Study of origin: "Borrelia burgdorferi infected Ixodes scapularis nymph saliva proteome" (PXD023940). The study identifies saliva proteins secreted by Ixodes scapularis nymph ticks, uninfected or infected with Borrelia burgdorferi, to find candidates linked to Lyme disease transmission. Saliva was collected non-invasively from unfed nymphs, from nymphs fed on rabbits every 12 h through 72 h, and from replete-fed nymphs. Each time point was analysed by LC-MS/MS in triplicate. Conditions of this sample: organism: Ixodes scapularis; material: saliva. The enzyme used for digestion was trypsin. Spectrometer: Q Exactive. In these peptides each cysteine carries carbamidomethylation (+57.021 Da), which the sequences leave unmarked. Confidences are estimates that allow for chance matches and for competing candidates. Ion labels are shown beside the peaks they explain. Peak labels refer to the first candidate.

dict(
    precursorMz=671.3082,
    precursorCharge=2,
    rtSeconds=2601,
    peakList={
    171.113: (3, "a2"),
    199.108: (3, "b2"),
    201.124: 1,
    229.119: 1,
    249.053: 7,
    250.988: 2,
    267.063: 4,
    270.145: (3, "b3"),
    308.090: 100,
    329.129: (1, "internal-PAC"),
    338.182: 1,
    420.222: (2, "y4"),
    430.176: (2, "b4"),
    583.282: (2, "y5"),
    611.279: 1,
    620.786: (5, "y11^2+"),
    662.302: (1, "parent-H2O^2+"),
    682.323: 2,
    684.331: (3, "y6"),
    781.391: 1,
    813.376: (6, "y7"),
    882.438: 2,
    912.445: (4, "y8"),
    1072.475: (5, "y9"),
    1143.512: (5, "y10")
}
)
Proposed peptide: TPACVETYGSTR
Assignment confidence: secure, 99%
Close rivals: none close
Calculated monoisotopic mass: 1340.6031 Da
Intensity explained: 26%
Bonds covered: 8 of 11
Observed mass: 1340.602 Da
Residues the ladder does not order: G9-R12